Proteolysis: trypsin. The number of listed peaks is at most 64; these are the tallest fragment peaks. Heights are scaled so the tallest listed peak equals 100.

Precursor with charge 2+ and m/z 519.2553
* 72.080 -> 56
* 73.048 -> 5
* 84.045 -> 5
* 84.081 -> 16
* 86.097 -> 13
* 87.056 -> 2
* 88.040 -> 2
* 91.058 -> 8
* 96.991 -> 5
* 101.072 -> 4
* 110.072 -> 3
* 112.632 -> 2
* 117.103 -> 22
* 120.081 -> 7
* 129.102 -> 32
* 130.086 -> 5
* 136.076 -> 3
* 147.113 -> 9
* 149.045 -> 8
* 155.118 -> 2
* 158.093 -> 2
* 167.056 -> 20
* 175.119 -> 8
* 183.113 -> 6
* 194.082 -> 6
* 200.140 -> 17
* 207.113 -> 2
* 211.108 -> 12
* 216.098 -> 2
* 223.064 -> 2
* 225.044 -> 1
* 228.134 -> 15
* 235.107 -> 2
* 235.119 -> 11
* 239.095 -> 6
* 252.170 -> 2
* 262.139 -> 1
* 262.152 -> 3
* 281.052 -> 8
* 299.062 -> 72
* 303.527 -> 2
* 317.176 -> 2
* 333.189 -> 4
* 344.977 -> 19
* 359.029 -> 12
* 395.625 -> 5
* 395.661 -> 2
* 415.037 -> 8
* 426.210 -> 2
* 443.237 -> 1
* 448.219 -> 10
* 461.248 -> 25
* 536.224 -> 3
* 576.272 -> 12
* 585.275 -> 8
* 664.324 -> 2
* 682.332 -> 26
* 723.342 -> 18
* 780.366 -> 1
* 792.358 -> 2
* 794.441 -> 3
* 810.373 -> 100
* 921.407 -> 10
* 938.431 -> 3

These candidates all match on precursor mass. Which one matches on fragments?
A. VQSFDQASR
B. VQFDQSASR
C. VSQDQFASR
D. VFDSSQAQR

Option A. Ion matches (b and y): 9 for A, 6 for B, 6 for C and 2 for D.

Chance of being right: 0.99
Matched peaks:
V immonium: 72.080
Q-NH3 immonium: 84.045
D immonium: 88.040
Q immonium: 101.072
F immonium: 120.081
y1-NH3: 158.093
y1: 175.119
a2: 200.140
internal SF-CO: 207.113
b2-NH3: 211.108
internal QS: 216.098
b2: 228.134
internal SF: 235.107
y2: 262.152
y3: 333.189
y4-H2O: 443.237
y4: 461.248
y5: 576.272
y6: 723.342
y7-H2O: 792.358
y7: 810.373
y8-NH3: 921.407
y8: 938.431